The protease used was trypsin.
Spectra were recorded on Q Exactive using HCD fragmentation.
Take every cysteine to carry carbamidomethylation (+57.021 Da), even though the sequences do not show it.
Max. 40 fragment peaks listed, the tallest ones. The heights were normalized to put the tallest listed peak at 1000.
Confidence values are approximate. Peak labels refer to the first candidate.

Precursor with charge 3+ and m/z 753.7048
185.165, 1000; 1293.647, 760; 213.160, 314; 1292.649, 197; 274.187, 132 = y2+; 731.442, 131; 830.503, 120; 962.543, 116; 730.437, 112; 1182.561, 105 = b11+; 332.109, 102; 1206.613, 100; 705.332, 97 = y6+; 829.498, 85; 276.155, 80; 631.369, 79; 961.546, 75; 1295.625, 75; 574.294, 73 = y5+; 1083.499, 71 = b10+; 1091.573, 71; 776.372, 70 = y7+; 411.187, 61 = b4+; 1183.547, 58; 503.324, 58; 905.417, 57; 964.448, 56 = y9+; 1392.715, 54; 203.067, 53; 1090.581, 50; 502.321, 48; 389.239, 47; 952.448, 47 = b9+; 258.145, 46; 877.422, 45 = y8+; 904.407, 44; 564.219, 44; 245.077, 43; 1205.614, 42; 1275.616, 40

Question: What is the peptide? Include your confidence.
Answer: (pyro)-QAEVLGYHAMVLSTAMQGDVR (prob. 0.99)

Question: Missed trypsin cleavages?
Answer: Count: 0.

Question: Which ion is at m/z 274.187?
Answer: You are looking at y2+ at m/z 274.187, which corresponds to the last 2 residues (VR), charge 1+.